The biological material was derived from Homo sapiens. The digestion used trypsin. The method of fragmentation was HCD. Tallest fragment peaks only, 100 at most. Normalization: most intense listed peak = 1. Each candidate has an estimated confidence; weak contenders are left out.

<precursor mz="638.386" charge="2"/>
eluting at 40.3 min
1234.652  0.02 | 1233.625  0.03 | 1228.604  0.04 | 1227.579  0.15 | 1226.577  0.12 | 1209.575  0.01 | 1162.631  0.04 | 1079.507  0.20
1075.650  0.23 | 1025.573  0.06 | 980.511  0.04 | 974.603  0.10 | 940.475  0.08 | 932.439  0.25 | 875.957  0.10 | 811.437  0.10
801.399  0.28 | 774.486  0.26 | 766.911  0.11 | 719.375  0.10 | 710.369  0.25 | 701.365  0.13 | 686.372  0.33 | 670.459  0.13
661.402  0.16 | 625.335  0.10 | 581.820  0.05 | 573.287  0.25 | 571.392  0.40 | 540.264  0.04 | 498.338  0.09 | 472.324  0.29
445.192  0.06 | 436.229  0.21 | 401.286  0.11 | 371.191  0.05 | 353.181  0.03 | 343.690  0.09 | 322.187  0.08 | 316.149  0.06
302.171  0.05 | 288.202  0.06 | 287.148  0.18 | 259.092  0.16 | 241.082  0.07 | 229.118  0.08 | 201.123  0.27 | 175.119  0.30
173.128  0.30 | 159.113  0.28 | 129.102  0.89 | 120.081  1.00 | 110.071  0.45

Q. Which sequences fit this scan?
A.
  TVTSILYPLLR [almost certain, 99%]

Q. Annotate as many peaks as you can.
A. {"a2": 173.128, "y1": 175.119, "b2": 201.123, "y6": 774.486, "y9": 1075.650, "y5": 661.402, "y3": 401.286, "y8": 974.603, "y4": 498.338, "y2": 288.202, "b4-H2O": 371.191, "b3": 302.171}

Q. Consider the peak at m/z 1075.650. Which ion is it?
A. The peak at m/z 1075.650 is assigned to y9, which represents the last 9 residues (TSILYPLLR), charge 1+.